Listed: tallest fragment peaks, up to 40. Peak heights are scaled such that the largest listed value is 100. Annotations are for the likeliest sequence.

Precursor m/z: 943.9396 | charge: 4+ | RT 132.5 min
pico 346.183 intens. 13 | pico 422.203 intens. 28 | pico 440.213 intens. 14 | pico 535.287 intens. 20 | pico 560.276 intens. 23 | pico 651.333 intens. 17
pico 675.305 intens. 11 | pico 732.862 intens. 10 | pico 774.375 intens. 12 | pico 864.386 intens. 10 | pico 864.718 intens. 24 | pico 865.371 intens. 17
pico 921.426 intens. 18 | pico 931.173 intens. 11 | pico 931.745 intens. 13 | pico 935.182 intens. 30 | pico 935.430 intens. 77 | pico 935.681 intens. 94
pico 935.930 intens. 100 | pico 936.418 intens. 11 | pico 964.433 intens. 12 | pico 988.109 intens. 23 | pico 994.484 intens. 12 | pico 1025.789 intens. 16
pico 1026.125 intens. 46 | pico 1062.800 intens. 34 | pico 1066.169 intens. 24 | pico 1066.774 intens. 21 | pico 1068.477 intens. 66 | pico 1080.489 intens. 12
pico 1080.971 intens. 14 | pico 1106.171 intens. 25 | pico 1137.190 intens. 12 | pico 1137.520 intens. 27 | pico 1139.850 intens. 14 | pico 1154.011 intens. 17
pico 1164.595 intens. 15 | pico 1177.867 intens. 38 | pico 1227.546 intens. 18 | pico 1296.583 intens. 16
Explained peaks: b16-17^2 = 935.930, b16-18^2 = 935.430, y27^3 = 1068.477, y26^3 M+1 = 1026.125, y30^3 = 1177.867, y28^3 = 1106.171, y21^3 M+1 = 864.718, y5 = 560.276, y20^2 = 1227.546, y19^2 = 1154.011, b12-18^2 = 651.333, y26^3 = 1025.789, b22-17^2 = 1296.583, b11-18 = 1164.595, b4-17 = 440.213, y29^3 = 1139.850, y3 = 346.183, y18^2 = 1080.489, b9-18 = 994.484, y7 = 774.375, y6 = 675.305, y21^3 = 864.386, y13^2 = 732.862
Best candidate: QLNTIQNAEAVHFFC[Carbamidomethyl]NYEESRGNYLVDVDGNR
Estimated confidence: highly likely
Monoisotopic mass: 3771.7336 Da
Matched intensity: 60%
Source protein: 4-aminobutyrate aminotransferase, mitochondrial (Abat, P61922)
Taxon: Mus musculus
Precursor neutral mass: 3771.729 Da
Order not fixed by the main ion series: Q1-L2, N7-V11, C15-E19, S20-L25, V28-D29, G30-R32

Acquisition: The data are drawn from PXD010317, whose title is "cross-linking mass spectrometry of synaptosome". Organism: Mus musculus. Experimental condition: run type: fraction series; strain: C57BL/6; material: hippocampus; extract: synaptosome fraction; treatment: DSSO cross-linking; fraction: SCX fraction 17. The proteins were cleaved with trypsin. Spectra from LTQ Orbitrap Elite, fragmentation method CID.